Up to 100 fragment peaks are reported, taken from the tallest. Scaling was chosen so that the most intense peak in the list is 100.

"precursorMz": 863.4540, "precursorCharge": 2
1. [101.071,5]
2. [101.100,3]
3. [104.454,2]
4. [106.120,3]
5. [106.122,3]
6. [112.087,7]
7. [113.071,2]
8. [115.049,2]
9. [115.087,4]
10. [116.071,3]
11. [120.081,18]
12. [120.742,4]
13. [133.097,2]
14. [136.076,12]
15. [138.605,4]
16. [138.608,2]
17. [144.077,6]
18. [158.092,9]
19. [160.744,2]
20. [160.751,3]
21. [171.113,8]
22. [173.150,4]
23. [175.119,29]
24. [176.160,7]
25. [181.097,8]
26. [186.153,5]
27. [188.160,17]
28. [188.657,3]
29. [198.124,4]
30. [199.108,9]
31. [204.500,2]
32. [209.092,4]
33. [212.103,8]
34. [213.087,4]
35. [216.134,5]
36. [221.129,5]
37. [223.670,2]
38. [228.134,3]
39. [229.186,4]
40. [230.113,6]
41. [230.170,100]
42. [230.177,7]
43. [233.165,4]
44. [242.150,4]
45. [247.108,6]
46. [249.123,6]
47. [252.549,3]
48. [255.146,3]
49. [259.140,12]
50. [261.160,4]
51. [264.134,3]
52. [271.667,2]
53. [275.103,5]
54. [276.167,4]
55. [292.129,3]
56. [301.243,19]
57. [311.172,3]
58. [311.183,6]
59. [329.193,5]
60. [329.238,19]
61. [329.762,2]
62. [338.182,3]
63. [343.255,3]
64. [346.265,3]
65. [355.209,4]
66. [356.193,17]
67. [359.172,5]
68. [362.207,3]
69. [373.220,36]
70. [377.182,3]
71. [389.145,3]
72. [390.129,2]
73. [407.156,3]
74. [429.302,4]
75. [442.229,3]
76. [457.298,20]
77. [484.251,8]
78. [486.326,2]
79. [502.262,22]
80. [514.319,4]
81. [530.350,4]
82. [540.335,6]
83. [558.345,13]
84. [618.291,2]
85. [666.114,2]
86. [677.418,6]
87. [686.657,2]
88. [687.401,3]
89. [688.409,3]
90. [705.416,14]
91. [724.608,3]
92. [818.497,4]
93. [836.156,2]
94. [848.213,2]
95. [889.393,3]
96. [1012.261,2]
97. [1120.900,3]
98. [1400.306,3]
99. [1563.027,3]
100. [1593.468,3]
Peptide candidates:
#1 (tmt)-VQTFLQYDEPTR (very strong)
PTMs: a TMT 6/10/11-plex tag on the N-terminus
Molecular formula: C75[13C]4H121N18[15N]O24
Calculated monoisotopic mass: 1724.8936 Da
Mass error: -0.1 ppm
Matched intensity: 69%
Bonds covered: 9 of 11
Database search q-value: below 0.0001
Observed mass: 1724.893 Da
What each peak is: y1+ at 175.119 | y2+ at 276.167 | y3+ at 373.220 | y4+ at 502.262 | b1+ at 329.238 | b2+ at 457.298 | b3+ at 558.345 | b4+ at 705.416 | b5+ at 818.497 | y1-NH3+ at 158.092 | y2-NH3+ at 259.140 | y3-H2O+ at 355.209 | y3-NH3+ at 356.193 | y4-H2O+ at 484.251 | b3-H2O+ at 540.335 | b4-H2O+ at 687.401 | a1+ at 301.243 | a2+ at 429.302 | a3+ at 530.350 | a4+ at 677.418 | int. PT-CO at 171.113 | int. PT-H2O at 181.097 | int. PT at 199.108 | int. QT-H2O at 212.103 | int. TF-CO at 221.129 | int. QT at 230.113 | int. FL-CO at 233.165 | int. LQ at 242.150 | int. TF at 249.123 | int. FL at 261.160 | int. QY-CO at 264.134 | int. QY at 292.129 | int. QTF-H2O at 359.172 | int. TFL at 362.207 | int. QTF at 377.182 | int. QYD at 407.156 | imm(Q) at 101.071 | imm(R-NH3) at 112.087 | imm(F) at 120.081 | imm(Y) at 136.076 | tag ion at 230.170

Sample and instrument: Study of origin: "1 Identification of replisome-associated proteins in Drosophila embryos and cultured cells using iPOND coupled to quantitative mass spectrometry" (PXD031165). Taxonomy: Drosophila melanogaster. Experimental condition: material: whole embryos; time: 3-5 h after egg laying (post-MZT); extract: iPOND streptavidin pull-down of EdU-labelled nascent chromatin; multiplexed conditions: EdU pulse and thymidine chase replicates. Peptides were produced with trypsin as the protease. Acquired with HCD fragmentation.